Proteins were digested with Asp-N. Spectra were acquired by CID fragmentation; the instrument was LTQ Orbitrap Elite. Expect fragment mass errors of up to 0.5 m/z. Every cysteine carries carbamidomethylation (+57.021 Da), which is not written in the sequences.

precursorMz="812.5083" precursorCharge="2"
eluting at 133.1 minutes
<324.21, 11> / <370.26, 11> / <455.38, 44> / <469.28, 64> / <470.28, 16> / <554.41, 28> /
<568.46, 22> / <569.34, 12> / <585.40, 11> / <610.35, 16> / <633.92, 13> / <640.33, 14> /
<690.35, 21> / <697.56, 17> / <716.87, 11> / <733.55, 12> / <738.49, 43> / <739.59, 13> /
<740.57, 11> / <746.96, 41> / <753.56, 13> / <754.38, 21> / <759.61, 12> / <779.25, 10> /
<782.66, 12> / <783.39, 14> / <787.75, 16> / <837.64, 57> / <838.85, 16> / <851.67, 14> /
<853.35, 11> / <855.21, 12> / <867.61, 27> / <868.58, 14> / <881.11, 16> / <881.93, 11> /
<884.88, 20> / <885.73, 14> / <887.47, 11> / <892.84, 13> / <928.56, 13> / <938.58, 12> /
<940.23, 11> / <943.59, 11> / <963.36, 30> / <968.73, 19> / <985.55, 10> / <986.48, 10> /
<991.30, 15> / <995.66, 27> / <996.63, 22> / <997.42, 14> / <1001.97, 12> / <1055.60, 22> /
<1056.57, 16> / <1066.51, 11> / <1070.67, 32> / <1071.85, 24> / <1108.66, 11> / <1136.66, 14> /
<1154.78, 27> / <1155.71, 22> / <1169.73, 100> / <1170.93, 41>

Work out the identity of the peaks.
1169.73: b11 | 837.64: y8 | 455.38: y4 | 746.96: b14++ | 1070.67: b10 | 554.41: y5 | 1071.85: b10 isotope | 640.33: b6 | 740.57: y7

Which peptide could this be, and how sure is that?
DVAIKLFPSVVPLLI
Estimated probability: 99%

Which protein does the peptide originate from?
Protein kinase domain-containing protein ppk3 (ppk3, O13733), residues 493 to 507.

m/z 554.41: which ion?
It is y5 at m/z 554.41: the last 5 residues (VPLLI), charge 1+.